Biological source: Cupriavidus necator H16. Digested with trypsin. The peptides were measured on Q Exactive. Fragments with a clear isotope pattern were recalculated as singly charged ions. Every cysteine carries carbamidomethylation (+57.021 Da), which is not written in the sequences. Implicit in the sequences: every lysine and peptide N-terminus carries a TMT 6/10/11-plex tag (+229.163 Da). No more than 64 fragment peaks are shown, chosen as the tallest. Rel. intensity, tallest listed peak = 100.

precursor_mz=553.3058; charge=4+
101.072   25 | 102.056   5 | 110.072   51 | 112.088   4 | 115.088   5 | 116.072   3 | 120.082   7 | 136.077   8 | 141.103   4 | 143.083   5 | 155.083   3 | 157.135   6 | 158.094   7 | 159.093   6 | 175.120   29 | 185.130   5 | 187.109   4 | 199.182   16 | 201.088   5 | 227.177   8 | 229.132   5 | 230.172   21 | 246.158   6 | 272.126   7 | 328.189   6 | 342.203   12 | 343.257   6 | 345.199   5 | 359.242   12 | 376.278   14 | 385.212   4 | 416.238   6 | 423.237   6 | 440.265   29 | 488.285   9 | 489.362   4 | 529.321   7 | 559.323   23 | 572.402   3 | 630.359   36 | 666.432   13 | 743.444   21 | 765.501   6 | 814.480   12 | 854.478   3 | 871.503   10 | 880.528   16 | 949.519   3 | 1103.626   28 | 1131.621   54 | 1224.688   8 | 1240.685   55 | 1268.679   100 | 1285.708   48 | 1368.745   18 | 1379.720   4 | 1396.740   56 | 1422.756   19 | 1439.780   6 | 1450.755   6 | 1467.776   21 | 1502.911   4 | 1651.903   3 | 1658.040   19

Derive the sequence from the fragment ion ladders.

The precursor, m/z 553.3058 with charge state 4+, has neutral mass 2209.194 Da.

The y series is read from the C-terminus and starts from water plus a proton (19.018):
y1 175.120: +156.102 = R
y2 246.158: +71.038 = A
y3 359.242: +113.084 = L/I
y4 488.285: +129.043 = E
y5 559.323: +71.038 = A
y6 630.359: +71.036 = A
y7 743.444: +113.085 = L/I
y8 814.480: +71.036 = A
Final y -> MH+: 1395.72 = a gap, not read here

The b series goes from the N-terminus, and its starting value is a proton (1.007):
b1 345.199: +344.192 = D with the terminal +229.16
b2 416.238: +71.039 = A
b3 529.321: +113.083 = L/I
b5 871.503: +342.182 = a mass that would fit R + W
b7 1131.621: +260.118 = a mass that would fit L/I + M(+15.99), or P + Y
b8 1268.679: +137.058 = H
b9 1396.740: +128.061 = Q
b10 1467.776: +71.036 = A
b12 1651.903: +184.127 = a mass that would fit A + L/I

The steps fix DAL[gap 342.182][gap 260.118]HQALAAELAR, where a mass stands for residues that they leave open. L is written for L/I.

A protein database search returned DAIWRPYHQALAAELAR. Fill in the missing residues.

- WR: calculated 342.180, observed 342.182
- PY: calculated 260.116, observed 260.118
Whole peptide: calculated 2209.196 Da, measured 2209.194.

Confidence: 0.99
Annotation: b8 (1268.679), b9 (1396.740), a8 (1240.685), b7 (1131.621), imm. H (110.072), y6 (630.359), y1 (175.120), a7 (1103.626), imm. Q (101.072), y5 (559.323), y7 (743.444), tag ion (230.172), b10 (1467.776), a9 (1368.745), y3 (359.242), y8 (814.480), b5 (871.503), y4 (488.285), imm. Y (136.077), y1-NH3 (158.094), b3 (529.321), int AAE (272.126), imm. W (159.093), b10-NH3 (1450.755), a10 (1439.780), b2 (416.238), int AI-CO (157.135), y2 (246.158), int AI (185.130), y2-NH3 (229.132), int AA (143.083), b1 (345.199), int AE (201.088), int AA-CO (115.088), imm. E (102.056), imm. R-NH3 (112.088), int LAAE (385.212), b9-NH3 (1379.720), b12 (1651.903), b5-NH3 (854.478)